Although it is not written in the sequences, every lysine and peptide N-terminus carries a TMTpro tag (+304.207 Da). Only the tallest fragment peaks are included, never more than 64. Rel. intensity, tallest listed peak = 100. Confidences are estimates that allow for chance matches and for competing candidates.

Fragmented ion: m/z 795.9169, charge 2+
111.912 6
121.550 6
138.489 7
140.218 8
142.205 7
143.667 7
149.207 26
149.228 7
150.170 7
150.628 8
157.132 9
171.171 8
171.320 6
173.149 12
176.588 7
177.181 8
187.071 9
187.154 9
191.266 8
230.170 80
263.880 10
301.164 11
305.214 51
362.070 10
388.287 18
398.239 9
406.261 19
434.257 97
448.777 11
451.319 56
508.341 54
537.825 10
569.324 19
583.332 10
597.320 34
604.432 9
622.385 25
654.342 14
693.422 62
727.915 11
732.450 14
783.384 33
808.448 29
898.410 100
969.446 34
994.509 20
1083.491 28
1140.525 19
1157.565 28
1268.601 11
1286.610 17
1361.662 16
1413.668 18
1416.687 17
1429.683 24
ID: EYGEDANGK
Confidence in the match: confident, 99%
Close rivals: none close
Molecular formula: C56[13C]14H109N13[15N]4O24; Theoretical neutral mass: 1589.8182 Da; Precursor mass error: +0.6 ppm; Bonds covered: 8 of 8; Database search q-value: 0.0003; Protein match: Carnosine N-methyltransferase (Carnmt1, Q80UY1); Location: 129-137; Organism: Mus musculus; Precursor neutral mass: 1589.819 Da; Order not shown by the fragments: none
Fragment assignments: 187.071 is int(GE); 305.214 is cleaved tag; 406.261 is a(1)+; 434.257 is b(1)+; 451.319 is y(1)+; 508.341 is y(2)+; 569.324 is a(2)+; 597.320 is b(2)+; 622.385 is y(3)+; 654.342 is b(3)+; 693.422 is y(4)+; 783.384 is b(4)+; 808.448 is y(5)+; 898.410 is b(5)+; 969.446 is b(6)+; 994.509 is y(7)+; 1083.491 is b(7)+; 1157.565 is y(8)+

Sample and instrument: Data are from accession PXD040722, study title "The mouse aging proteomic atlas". Organism of origin: Mus musculus. Experimental condition: strain: C57BL/6J; genotype: wild type; mixed in run: ages 6, 15, 24 and 30 months. The protein sample was treated with trypsin for digestion. Measurements were performed with Orbitrap Fusion Lumos as the instrument.